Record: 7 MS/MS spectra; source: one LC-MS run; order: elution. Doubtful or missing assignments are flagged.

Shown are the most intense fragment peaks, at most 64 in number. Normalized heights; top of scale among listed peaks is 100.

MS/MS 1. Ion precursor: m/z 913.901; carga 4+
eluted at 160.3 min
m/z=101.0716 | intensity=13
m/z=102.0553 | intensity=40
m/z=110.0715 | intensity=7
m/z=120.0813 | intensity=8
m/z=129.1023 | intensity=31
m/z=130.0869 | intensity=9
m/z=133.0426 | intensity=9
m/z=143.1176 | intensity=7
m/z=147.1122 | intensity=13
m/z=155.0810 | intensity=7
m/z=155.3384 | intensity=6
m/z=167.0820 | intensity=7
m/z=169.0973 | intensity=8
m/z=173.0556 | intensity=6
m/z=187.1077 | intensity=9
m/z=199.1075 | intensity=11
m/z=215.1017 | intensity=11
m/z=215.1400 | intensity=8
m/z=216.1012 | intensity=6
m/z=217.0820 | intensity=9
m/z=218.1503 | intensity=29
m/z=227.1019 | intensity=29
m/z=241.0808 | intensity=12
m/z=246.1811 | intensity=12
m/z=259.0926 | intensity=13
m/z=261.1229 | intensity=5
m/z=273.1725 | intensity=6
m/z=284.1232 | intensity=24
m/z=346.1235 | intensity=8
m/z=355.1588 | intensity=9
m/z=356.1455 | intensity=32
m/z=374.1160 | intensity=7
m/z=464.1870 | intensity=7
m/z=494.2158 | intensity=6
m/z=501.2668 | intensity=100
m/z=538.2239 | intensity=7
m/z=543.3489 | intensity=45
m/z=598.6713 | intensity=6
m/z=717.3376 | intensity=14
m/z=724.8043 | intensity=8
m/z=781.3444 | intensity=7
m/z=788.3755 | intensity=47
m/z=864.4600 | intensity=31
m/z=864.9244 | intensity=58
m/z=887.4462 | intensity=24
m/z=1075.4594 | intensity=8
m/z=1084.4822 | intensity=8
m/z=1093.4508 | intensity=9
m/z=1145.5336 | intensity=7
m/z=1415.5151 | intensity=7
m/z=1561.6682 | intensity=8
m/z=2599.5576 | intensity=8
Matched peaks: 101.0716 = imm. Q, 102.0553 = a1, 110.0715 = imm. H, 129.1023 = y1-H2O, 130.0869 = y1-NH3, 133.0426 = imm. C(cam), 147.1122 = y1, 155.0810 = PG internal, 199.1075 = PT internal, 215.1400 = TL internal, 216.1012 = a2, 217.0820 = SE internal, 218.1503 = y2, 227.1019 = PE internal, 241.0808 = EE-H2O internal, 259.0926 = EE internal, 284.1232 = EPG internal, 355.1588 = PGEA internal, 356.1455 = PEE internal, 501.2668 = y5, 538.2239 = b9-H2O^2, 717.3376 = y7, 724.8043 = b12^2, 781.3444 = b13^2, 788.3755 = y8, 887.4462 = y9, 1075.4594 = b9-H2O, 1093.4508 = b9, 1561.6682 = b13
Peptide call: ENENIHNQNPEELC[Carbamidomethyl]TS[Phospho]PTLM[Oxidation]TSQVASEPGEAK picked at isotope +2
Confidence: 0.55
Other possibilities: ENENIHNQNPEELC[Carbamidomethyl]TSPTLM[Oxidation]TS[Phospho]QVASEPGEAK picked at isotope +2 0.10; ENENIHNQNPEELC[Carbamidomethyl]TSPTLM[Oxidation]T[Phospho]SQVASEPGEAK picked at isotope +2 0.10; ENENIHNQNPEELC[Carbamidomethyl]T[Phospho]SPTLM[Oxidation]TSQVASEPGEAK picked at isotope +2 0.05
The fragments leave the site open.

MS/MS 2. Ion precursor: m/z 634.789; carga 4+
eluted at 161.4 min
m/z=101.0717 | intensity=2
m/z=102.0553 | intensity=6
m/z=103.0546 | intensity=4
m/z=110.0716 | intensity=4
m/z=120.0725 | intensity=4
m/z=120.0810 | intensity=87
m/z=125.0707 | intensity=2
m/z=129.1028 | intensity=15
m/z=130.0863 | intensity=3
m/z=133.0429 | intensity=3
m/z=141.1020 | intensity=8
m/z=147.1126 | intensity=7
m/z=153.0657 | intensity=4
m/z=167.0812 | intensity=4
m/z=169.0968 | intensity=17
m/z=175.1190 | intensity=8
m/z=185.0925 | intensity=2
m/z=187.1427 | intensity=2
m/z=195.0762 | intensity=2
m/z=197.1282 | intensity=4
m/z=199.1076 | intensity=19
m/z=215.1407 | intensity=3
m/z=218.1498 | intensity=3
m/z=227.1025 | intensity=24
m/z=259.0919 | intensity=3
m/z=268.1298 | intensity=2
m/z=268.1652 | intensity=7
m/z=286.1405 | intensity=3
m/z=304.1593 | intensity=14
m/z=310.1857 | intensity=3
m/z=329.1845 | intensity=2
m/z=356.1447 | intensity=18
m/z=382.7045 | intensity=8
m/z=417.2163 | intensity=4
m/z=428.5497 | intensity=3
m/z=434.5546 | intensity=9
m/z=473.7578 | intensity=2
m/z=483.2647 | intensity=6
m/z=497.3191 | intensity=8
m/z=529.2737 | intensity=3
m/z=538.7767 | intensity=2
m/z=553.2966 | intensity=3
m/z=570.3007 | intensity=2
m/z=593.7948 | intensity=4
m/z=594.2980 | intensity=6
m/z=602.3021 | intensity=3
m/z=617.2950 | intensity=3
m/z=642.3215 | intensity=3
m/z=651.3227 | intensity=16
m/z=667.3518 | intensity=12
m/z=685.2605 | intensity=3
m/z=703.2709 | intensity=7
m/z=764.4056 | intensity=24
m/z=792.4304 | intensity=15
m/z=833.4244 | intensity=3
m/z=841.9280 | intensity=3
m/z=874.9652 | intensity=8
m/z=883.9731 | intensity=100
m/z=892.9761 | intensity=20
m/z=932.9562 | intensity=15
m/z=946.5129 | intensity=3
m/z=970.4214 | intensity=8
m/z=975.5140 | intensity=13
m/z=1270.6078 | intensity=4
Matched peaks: 101.0717 = imm. Q, 102.0553 = imm. E, 110.0716 = imm. H, 120.0810 = imm. F, 129.1028 = y1-H2O, 130.0863 = y1-NH3, 133.0429 = imm. C(cam), 141.1020 = a2, 147.1126 = y1, 169.0968 = b2, 218.1498 = y2, 268.1298 = PST-H2O internal, 268.1652 = b3, 286.1405 = PST internal, 329.1845 = y3-NH3, 356.1447 = PEE internal, 382.7045 = y7^2, 417.2163 = y8-H3PO4^2, 473.7578 = y9-H3PO4^2, 483.2647 = y4, 553.2966 = b6, 570.3007 = y5, 651.3227 = y12-H3PO4^2, 667.3518 = y6, 764.4056 = y7, 833.4244 = y8-H3PO4, 946.5129 = y9-H3PO4, 970.4214 = b10-H2O
Peptide call: APVPSTC[Carbamidomethyl]SSTFPEELS[Phospho]PPSHQAK picked at isotope +2
Confidence: 0.99
Other possibilities: none
Elemental formula: C106H165N28O40PS
Cleavages seen: 9 of 22
Order not shown by the fragments: A1-P2, P4-T6, C7-S16, H20-Q21

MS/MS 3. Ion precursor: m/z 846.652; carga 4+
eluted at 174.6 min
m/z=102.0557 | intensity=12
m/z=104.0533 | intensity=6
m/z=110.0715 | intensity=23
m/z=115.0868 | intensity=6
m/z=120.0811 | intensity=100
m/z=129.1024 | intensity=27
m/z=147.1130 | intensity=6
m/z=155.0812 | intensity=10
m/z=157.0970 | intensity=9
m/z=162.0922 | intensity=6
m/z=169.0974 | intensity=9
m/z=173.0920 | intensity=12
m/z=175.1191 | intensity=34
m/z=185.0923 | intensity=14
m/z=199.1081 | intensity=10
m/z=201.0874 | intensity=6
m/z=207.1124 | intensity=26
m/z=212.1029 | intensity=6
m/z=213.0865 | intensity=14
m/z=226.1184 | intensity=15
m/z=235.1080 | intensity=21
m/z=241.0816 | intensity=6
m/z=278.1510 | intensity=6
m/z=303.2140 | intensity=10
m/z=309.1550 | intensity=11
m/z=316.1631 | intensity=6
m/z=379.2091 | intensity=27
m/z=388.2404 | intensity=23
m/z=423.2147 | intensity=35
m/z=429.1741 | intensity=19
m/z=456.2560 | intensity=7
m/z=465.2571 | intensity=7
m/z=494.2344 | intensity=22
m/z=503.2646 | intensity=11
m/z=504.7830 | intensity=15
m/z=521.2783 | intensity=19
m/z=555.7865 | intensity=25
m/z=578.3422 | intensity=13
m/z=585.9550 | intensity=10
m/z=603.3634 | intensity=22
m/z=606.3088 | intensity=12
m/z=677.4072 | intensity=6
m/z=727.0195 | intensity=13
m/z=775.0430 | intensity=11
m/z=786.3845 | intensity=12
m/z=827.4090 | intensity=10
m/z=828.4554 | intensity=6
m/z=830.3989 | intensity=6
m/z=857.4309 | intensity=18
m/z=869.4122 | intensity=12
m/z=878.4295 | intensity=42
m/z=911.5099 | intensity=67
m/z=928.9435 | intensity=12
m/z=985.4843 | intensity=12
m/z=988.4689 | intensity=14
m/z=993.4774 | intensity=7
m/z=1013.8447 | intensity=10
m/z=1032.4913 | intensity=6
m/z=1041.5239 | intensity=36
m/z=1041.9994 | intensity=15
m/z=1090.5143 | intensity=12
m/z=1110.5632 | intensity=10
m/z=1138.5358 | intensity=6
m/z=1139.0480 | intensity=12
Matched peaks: 120.0811 = imm. F, 155.0812 = PG internal, 157.0970 = PS-CO internal, 175.1191 = y1, 185.0923 = PS internal, 199.1081 = TP internal, 207.1124 = a2, 226.1184 = PQ internal, 235.1080 = b2, 316.1631 = b3-H2O, 388.2404 = y3, 423.2147 = y8^2, 456.2560 = b8-H3PO4^2, 503.2646 = y4, 504.7830 = b9-H3PO4^2, 555.7865 = y11-H3PO4^2, 603.3634 = b5, 606.3088 = y12-H3PO4^2, 786.3845 = y15-H3PO4^2, 827.4090 = y8-H2O, 857.4309 = b15^2, 878.4295 = y17-H3PO4^2, 911.5099 = b8-H3PO4, 928.9435 = y18-H3PO4^2, 1041.5239 = y20-H3PO4^2, 1090.5143 = y20^2, 1110.5632 = y11-H3PO4, 1138.5358 = y22-H3PO4^2
Peptide call: FSVIRPQT[Phospho]PPPQTPSSC[Carbamidomethyl]LTPVS[Phospho]PGTSDGRR picked at isotope +1
Confidence: 0.80
Other possibilities: FSVIRPQT[Phospho]PPPQTPSSC[Carbamidomethyl]LTPVSPGTS[Phospho]DGRR picked at isotope +1 0.05
The fragments leave the site open.

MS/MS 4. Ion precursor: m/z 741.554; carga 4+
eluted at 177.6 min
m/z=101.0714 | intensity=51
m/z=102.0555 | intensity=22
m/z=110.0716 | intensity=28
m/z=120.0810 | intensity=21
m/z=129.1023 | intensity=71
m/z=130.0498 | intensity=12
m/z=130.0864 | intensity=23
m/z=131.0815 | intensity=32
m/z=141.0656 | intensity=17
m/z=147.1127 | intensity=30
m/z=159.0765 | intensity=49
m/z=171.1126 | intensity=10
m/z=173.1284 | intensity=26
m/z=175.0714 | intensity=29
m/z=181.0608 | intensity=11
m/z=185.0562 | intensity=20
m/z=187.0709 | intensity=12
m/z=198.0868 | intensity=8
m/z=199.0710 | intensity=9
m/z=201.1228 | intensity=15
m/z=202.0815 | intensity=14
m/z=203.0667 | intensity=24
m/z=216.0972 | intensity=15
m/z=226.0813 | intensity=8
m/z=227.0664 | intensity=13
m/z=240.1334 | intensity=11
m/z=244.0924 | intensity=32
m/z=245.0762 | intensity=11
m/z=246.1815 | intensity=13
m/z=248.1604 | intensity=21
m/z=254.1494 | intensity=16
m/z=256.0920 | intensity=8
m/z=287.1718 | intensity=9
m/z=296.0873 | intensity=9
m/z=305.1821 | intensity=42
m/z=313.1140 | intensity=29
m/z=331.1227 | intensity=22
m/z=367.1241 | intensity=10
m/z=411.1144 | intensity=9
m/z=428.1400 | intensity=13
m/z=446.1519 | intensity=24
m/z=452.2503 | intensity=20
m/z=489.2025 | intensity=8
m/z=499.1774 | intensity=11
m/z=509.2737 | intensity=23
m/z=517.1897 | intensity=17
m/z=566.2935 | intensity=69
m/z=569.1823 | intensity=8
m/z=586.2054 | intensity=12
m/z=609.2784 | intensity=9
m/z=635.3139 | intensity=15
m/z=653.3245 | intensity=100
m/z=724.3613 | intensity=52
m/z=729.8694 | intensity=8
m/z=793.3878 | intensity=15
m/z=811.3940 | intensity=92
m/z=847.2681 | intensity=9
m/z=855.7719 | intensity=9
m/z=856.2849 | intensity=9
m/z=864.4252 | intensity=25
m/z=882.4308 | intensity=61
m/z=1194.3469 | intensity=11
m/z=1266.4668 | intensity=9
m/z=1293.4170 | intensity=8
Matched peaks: 101.0714 = imm. Q, 102.0555 = imm. E, 110.0716 = imm. H, 120.0810 = imm. F, 129.1023 = y1-H2O, 130.0864 = y1-NH3, 131.0815 = AS-CO internal, 141.0656 = AS-H2O internal, 147.1127 = y1, 159.0765 = AS internal, 171.1126 = VA internal, 173.1284 = SL-CO internal, 175.0714 = a2, 185.0562 = b2-H2O, 187.0709 = DA internal, 198.0868 = SQ-H2O internal, 201.1228 = SL internal, 202.0815 = SGG internal, 203.0667 = b2, 216.0972 = SQ internal, 227.0664 = DE-H2O internal, 244.0924 = QD internal, 245.0762 = DE internal, 248.1604 = y2, 287.1718 = y3-H2O, 305.1821 = y3, 313.1140 = b3-H2O, 331.1227 = b3, 428.1400 = b4-H2O, 446.1519 = b4, 452.2503 = y4, 499.1774 = b5-H2O, 509.2737 = y5, 517.1897 = b5, 566.2935 = y6, 586.2054 = b6-H2O, 635.3139 = y7-H2O, 653.3245 = y7, 724.3613 = y8, 793.3878 = y9-H2O, 811.3940 = y9, 847.2681 = b15-NH3^2, 855.7719 = b15^2, 864.4252 = y10-H2O, 882.4308 = y10
Peptide call: DSQDASAEQS[Phospho]DHDDEVASLASASGGFGTK picked at isotope +1
Confidence: 0.70
Other possibilities: DSQDASAEQSDHDDEVAS[Phospho]LASASGGFGTK picked at isotope +1 0.15; DSQDAS[Phospho]AEQSDHDDEVASLASASGGFGTK picked at isotope +1 0.10
The fragments leave the site open.

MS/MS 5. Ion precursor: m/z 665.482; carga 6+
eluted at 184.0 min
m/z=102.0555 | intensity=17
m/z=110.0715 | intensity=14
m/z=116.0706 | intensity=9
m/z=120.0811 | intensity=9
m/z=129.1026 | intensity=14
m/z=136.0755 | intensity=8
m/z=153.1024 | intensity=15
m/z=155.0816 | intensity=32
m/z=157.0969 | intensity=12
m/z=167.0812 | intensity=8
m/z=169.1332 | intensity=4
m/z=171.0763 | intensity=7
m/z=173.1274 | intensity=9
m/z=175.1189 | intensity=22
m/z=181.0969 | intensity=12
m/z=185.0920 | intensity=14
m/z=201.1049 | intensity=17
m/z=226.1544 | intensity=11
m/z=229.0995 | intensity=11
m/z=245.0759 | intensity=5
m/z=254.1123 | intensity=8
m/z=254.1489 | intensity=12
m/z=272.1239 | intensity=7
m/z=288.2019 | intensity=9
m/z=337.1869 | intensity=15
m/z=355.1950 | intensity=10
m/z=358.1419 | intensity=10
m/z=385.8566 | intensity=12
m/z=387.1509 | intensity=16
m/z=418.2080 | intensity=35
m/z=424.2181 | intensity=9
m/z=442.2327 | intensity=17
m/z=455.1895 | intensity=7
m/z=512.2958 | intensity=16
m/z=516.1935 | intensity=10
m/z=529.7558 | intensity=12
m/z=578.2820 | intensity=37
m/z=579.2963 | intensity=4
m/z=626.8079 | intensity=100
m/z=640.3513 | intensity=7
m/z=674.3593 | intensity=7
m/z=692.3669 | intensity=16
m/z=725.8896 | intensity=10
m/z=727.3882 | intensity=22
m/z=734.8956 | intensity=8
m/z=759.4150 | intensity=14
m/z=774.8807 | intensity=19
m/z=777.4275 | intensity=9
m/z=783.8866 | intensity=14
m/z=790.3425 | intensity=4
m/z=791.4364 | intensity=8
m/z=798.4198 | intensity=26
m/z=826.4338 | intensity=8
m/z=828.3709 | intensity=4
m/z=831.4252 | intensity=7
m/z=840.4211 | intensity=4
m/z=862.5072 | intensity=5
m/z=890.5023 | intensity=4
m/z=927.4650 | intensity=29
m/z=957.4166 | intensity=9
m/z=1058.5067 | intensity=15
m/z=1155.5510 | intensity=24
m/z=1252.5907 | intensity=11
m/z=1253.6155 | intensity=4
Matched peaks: 102.0555 = imm. E, 110.0715 = imm. H, 129.1026 = GV-CO internal, 155.0816 = PG internal, 157.0969 = GV internal, 167.0812 = SP-H2O internal, 175.1189 = y1, 185.0920 = SP internal, 201.1049 = PM-CO internal, 229.0995 = PM internal, 245.0759 = DE internal, 254.1123 = SPS-H2O internal, 254.1489 = PGV internal, 272.1239 = SPS internal, 288.2019 = y2, 355.1950 = y6-H2O^2, 358.1419 = PME internal, 385.8566 = y10^3, 387.1509 = PSSD internal, 418.2080 = y11^3, 442.2327 = PGVTS internal, 512.2958 = y4, 516.1935 = PSSDE internal, 529.7558 = y9^2, 578.2820 = y10^2, 626.8079 = y11^2, 640.3513 = y5, 727.3882 = y6, 783.8866 = b14-H3PO4^2, 790.3425 = b7-H3PO4, 798.4198 = y7, 840.4211 = b15-H3PO4^2, 927.4650 = y8, 1058.5067 = y9, 1155.5510 = y10
Peptide call: NS[Phospho]PVTKT[Phospho]PPRDLPTIPGVTSPSSDEPPMEASQSHLR picked at isotope +2
Confidence: 0.50
Other possibilities: NS[Phospho]PVT[Phospho]KTPPRDLPTIPGVTSPSSDEPPMEASQSHLR picked at isotope +2 0.15; NS[Phospho]PVTKTPPRDLPT[Phospho]IPGVTSPSSDEPPMEASQSHLR picked at isotope +2 0.10
The fragments leave the site open.

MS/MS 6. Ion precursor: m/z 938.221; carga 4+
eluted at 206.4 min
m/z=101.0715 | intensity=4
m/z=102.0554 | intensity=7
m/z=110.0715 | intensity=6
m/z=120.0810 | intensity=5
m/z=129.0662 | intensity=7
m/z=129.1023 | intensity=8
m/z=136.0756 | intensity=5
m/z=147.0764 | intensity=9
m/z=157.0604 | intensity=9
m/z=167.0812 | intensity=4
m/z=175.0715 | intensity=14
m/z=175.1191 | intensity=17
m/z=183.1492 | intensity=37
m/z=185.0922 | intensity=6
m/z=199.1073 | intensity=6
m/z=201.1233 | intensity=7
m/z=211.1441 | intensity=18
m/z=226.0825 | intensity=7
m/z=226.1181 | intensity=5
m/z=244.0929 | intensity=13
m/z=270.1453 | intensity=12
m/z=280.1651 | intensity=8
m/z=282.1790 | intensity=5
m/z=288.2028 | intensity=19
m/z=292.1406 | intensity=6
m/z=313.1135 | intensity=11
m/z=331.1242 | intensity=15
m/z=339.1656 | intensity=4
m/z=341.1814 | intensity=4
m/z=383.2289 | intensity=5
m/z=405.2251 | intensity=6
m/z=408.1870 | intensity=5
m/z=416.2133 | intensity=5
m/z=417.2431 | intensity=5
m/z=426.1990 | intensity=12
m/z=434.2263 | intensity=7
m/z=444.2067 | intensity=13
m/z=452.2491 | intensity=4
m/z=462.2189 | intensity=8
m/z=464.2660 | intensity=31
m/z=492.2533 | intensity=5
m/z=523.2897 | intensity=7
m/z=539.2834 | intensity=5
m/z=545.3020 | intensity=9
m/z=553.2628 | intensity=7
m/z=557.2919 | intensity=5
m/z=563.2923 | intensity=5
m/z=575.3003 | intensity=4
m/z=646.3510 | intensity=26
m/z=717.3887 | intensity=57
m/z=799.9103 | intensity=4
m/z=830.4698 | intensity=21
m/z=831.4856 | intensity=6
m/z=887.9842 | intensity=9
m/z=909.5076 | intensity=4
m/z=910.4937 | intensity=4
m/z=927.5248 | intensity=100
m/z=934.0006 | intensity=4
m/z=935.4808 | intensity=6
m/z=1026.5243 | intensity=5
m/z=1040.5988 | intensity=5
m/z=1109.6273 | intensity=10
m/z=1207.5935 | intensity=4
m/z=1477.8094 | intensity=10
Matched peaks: 101.0715 = imm. Q, 102.0554 = imm. E, 110.0715 = imm. H, 147.0764 = a2, 157.0604 = b2-H2O, 167.0812 = PS-H2O internal, 175.0715 = b2, 175.1191 = y1, 183.1492 = LP-CO internal, 185.0922 = PS internal, 199.1073 = PT internal, 201.1233 = SL internal, 211.1441 = LP internal, 244.0929 = b3-H2O, 282.1790 = PIA internal, 288.2028 = y2, 292.1406 = PGH internal, 331.1242 = b4-H2O, 383.2289 = PIAT internal, 405.2251 = PGHI internal, 417.2431 = y3, 434.2263 = a5, 444.2067 = b5-H2O, 462.2189 = b5, 464.2660 = y8^2, 492.2533 = PGHIS internal, 545.3020 = y4, 557.2919 = b6-H2O, 575.3003 = b6, 717.3887 = y6, 830.4698 = y7, 909.5076 = y8-H2O, 910.4937 = y8-NH3, 927.5248 = y8, 1040.5988 = y9, 1109.6273 = y10-H3PO4, 1207.5935 = y10
Peptide call: SSSSLLAS[Phospho]PGHISVKEPTPSIASDIS[Phospho]LPIATQELR picked at isotope +1
Confidence: 0.40
Other possibilities: SSSSLLASPGHISVKEPT[Phospho]PSIASDIS[Phospho]LPIATQELR picked at isotope +1 0.10; SSSSLLAS[Phospho]PGHISVKEPT[Phospho]PSIASDISLPIATQELR picked at isotope +1 0.05; SSSSLLASPGHIS[Phospho]VKEPTPSIASDIS[Phospho]LPIATQELR picked at isotope +1 0.05
The fragments leave the site open.

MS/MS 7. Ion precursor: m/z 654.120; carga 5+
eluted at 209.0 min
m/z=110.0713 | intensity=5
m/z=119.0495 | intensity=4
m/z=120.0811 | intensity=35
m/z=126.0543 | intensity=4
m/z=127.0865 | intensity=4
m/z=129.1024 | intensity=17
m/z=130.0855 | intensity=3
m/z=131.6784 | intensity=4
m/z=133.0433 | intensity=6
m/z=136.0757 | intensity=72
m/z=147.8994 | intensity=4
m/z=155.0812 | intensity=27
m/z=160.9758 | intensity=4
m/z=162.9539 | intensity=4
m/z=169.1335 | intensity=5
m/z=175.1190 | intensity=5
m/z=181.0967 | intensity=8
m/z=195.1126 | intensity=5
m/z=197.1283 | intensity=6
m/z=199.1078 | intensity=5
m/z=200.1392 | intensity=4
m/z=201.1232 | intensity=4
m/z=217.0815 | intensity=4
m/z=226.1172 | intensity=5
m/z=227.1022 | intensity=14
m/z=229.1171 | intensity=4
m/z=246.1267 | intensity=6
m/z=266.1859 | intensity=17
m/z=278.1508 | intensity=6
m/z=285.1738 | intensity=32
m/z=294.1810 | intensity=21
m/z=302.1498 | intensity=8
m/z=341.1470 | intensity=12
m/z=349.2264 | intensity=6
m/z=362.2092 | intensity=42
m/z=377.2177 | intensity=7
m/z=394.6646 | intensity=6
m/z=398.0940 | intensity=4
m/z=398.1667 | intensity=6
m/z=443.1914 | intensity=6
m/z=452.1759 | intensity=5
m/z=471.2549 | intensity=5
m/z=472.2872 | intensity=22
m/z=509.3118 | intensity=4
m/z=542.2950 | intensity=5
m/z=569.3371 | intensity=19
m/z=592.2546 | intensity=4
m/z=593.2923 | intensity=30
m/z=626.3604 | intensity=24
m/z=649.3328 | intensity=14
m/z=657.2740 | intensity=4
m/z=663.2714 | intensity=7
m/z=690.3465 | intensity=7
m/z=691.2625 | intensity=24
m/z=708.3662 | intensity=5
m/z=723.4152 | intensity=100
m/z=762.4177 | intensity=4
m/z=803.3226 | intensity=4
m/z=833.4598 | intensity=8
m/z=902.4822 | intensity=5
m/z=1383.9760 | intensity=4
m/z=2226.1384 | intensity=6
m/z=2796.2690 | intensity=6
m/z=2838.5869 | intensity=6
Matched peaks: 120.0811 = imm. F, 127.0865 = PG-CO internal, 136.0757 = imm. Y, 155.0812 = PG internal, 169.1335 = PV-CO internal, 175.1190 = y1, 195.1126 = PP internal, 197.1283 = PV internal, 199.1078 = PE-CO internal, 201.1232 = IS internal, 217.0815 = b2, 226.1172 = GAP internal, 227.1022 = PE internal, 285.1738 = y5^2, 294.1810 = PPV internal, 302.1498 = PGF internal, 341.1470 = PEN internal, 362.2092 = y7^2, 398.0940 = b3, 398.1667 = PENG internal, 472.2872 = y4, 542.2950 = PPYLA internal, 569.3371 = y5, 593.2923 = b6-H3PO4, 626.3604 = y6, 649.3328 = PPPPPY internal, 663.2714 = a6, 690.3465 = b7-H3PO4, 691.2625 = b6, 723.4152 = y7, 833.4598 = y9-H2O
Peptide call: SET[Phospho]PPVPPPPPYLASYPGFPENGAPGPPISR picked at isotope +1
Confidence: 0.80
Other possibilities: SET[Phospho]PPVPPPPPYLASYPGFPEN[Deamidated]GAPGPPISR 0.05
The extra dalton could be deamidation or an isotope peak.

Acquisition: The sample material stems from Homo sapiens. Conditions of this sample: health: multiple myeloma; strain: MM.1S; extract: phosphopeptide enrichment (Fe3+-IMAC). Enzyme: trypsin. Run on Q Exactive Plus, fragmented with HCD.